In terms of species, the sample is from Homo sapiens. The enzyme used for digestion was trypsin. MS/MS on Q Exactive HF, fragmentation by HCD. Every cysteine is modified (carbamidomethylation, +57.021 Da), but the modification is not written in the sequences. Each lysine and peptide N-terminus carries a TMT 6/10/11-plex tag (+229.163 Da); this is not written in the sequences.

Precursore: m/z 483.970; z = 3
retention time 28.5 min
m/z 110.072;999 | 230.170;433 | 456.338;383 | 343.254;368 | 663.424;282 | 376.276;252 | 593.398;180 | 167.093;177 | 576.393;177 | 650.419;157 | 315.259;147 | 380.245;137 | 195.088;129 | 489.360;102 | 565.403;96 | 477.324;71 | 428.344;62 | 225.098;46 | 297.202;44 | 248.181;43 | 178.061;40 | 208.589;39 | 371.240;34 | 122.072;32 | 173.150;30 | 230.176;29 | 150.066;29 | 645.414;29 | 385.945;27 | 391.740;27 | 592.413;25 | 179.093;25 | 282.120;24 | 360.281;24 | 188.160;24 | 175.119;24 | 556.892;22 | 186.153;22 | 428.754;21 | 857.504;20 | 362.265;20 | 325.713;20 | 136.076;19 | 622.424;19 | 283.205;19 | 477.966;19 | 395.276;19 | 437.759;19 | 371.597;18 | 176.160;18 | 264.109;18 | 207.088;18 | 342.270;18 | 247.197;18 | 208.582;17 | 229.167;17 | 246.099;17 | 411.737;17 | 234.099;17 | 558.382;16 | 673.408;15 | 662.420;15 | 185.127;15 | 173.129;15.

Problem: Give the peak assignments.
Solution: 376.276 y1 | 489.360 y2 | 576.393 y3 | 663.424 y4 | 857.504 y6 | 343.254 b1 | 456.338 b2 | 593.398 b3 | 297.202 b3^2 | 650.419 b4 | 325.713 b4^2 | 437.759 b6^2 | 558.382 y3-H2O | 645.414 y4-H2O | 391.740 y5-H2O^2 | 428.754 b6-H2O^2 | 315.259 a1 | 428.344 a2 | 565.403 a3 | 622.424 a4 | 477.966 precursor-H2O^3 | 167.093 int(HG-CO) | 195.088 int(HG) | 207.088 int(HS-H2O) | 225.098 int(HS) | 264.109 int(GHS-H2O) | 282.120 int(GHS) | 110.072 immonium H | 230.170 cleaved tag

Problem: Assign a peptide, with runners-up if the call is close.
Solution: LLHGHSSLK, very high, 99%

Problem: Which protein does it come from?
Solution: Leucine--tRNA ligase, mitochondrial (LARS2, Q15031), residues 320 to 328.

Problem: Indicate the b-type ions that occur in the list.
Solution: b1, b2, b3, b4 and b6.